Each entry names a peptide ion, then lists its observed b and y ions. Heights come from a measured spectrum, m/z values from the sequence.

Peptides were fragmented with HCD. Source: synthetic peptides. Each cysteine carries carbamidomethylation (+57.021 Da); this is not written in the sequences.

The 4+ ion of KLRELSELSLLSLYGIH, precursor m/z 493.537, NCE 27
156.077 347 y1
245.126 72 y4++
269.161 42 y2
301.668 86 y5++
326.182 280 y3
345.184 77 y6++
352.873 13 b9+++
401.727 38 y7++
428.748 32 b7++
457.273 72 b12+++
458.269 11 y8++
485.290 149 b8++
489.246 769 y4
528.806 586 b9++
568.329 9 b15+++
585.348 999 b10++
602.330 244 y5
640.414 10 b5
641.890 316 b11++
685.406 293 b12++
689.362 615 y6
727.446 14 b6
741.948 46 b13++
802.446 61 y7
856.489 20 b7
969.573 21 b8
1056.605 47 b9
1169.689 28 b10

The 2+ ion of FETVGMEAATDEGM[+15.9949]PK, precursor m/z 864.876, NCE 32
147.113 48 y1
244.166 364 y2
277.118 999 b2
378.166 697 b3
391.201 85 y3
448.222 179 y4
477.234 27 b4
534.256 56 b5
577.265 252 y5
598.252 19 y11++
665.296 16 b6
692.292 165 y6
793.340 356 y7
794.339 96 b7
935.414 536 y9
936.413 114 b9
1064.456 441 y10
1195.497 204 y11
1252.518 856 y12
1351.587 160 y13
1452.635 71 y14

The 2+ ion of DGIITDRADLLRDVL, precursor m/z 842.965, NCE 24
132.102 7 y1
286.140 21 b3
502.298 12 y4
535.819 293 y9++
615.298 16 b6
670.370 66 b12++
727.884 317 b13++
728.466 162 y6
777.418 127 b14++
785.452 999 y14++
914.531 24 y8
957.464 198 b9
1070.632 14 y9
1183.632 16 b11

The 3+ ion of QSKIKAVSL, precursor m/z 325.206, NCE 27
132.102 999 y1
216.098 59 b2
219.134 408 y2
421.758 46 b8++
457.277 100 b4
517.334 84 y5
585.372 43 b5
630.419 36 y6
656.409 48 b6

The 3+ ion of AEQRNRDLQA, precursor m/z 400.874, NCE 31
201.087 213 b2
378.199 40 b6++
435.712 999 b7++
492.254 321 b8++
500.768 354 y8++
556.284 75 b9++

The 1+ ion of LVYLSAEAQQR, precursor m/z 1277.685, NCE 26
175.119 348 y1
303.178 54 y2
376.223 49 b3
431.236 61 y3
489.307 61 b4
502.273 999 y4
647.376 73 b6
776.419 163 b7
847.456 207 b8
975.515 126 b9
1103.573 190 b10

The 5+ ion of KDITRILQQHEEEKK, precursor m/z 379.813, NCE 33
147.113 999 y1
202.629 69 y3++
244.129 94 b2
267.136 34 y6+++
275.208 506 y2
307.685 181 b5++
364.227 97 b6++
366.221 37 b9+++
400.201 309 y6++
404.250 87 y3
420.769 163 b7++
454.921 55 b11+++
484.798 91 b8++
513.614 568 y12+++
528.259 38 y8++
533.293 101 y4
551.309 43 y13+++
584.801 51 y9++
614.362 46 b5
662.336 181 y5
799.394 81 y6

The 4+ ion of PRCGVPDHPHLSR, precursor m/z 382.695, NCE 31
175.119 123 y1
207.600 42 b3++
236.110 154 b4++
254.161 118 b2
256.651 129 y4++
262.151 87 y2
285.644 18 b5++
305.177 225 y5++
320.167 135 y8+++
373.706 221 y6++
375.235 198 y3
414.192 51 b3
431.220 124 y7++
460.214 10 b8++
471.213 671 b4
477.574 10 y12+++
479.746 356 y8++
512.294 221 y4
529.281 7 y9++
557.791 9 y10++
570.282 121 b5
609.347 999 y5
746.406 83 y6
782.361 51 b7
861.433 33 y7

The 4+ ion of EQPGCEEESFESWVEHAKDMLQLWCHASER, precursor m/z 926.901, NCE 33
175.119 975 y1
258.108 912 b2
300.148 253 y5++
304.162 185 y2
391.194 447 y3
462.231 624 y4
473.203 248 y7++
529.745 269 y8++
599.290 597 y5
627.966 192 y15+++
650.317 166 y10++
759.320 929 y6
837.398 476 y13++
872.917 356 y14++
916.088 232 y22+++
941.446 500 y15++
945.400 921 y7
959.102 236 y23+++
1005.967 472 y16++
1055.501 290 y17++
1058.484 469 y8
1149.832 999 y28+++
1186.542 346 y9

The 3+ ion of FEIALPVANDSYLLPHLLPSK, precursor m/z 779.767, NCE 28
147.113 15 y1
234.145 10 y2
277.118 386 b2
331.198 245 y3
390.202 183 b3
396.242 29 y7++
444.282 77 y4
452.784 4 y8++
461.239 300 b4
557.366 23 y5
574.324 111 b5
634.374 4 y11++
691.888 11 y12++
694.425 13 y6
748.909 21 y13++
770.445 12 b7
784.428 86 y14++
791.477 276 y7
833.962 23 y15++
841.482 4 b8
882.488 999 y16++
904.561 84 y8
939.030 153 y17++
974.549 81 y18++
1017.646 61 y9
1031.091 41 y19++
1180.709 28 y10
1267.741 40 y11
1320.647 33 b12
1382.768 21 y12
1496.811 20 y13
1567.848 28 y14